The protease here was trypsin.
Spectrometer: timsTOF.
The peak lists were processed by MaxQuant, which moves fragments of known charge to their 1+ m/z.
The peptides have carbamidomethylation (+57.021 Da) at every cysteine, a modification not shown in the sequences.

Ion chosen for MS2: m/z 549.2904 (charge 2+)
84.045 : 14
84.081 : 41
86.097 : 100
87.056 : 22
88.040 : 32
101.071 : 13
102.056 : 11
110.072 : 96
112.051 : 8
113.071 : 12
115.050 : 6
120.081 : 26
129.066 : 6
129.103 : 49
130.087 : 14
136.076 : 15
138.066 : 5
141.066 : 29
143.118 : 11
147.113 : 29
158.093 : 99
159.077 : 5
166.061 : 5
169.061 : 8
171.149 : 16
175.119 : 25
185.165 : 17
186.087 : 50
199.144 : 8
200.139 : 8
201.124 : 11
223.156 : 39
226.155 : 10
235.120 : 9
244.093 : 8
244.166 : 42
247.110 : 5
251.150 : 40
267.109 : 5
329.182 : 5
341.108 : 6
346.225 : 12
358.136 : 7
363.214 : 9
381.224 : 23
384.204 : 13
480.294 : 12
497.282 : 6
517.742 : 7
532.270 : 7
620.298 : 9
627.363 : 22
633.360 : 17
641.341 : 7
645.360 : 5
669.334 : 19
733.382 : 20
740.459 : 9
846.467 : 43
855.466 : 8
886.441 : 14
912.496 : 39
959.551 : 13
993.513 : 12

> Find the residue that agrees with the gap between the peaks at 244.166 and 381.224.
A gap of 137.058 fits histidine (H), residue mass 137.059.

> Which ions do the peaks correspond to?
147.11 y1 | 244.17 y2 | 381.22 y3 | 480.29 y4 | 627.36 y5 | 855.47 y7 | 912.50 y8 | 186.09 b2 | 358.14 b4 | 129.10 y1-H2O | 130.09 y1-NH3 | 226.16 y2-H2O | 363.21 y3-H2O | 169.06 b2-NH3 | 341.11 b4-NH3 | 87.06 a1 | 158.09 a2 | 101.07 internal-AG-CO | 129.07 internal-AG | 235.12 internal-HP | 244.09 internal-AGD | 384.20 internal-FVH | 84.08 imm. K-NH3 | 86.10 imm. L/I | 88.04 imm. D | 110.07 imm. H | 120.08 imm. F

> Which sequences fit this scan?
NAGDLFVHPK (0.99)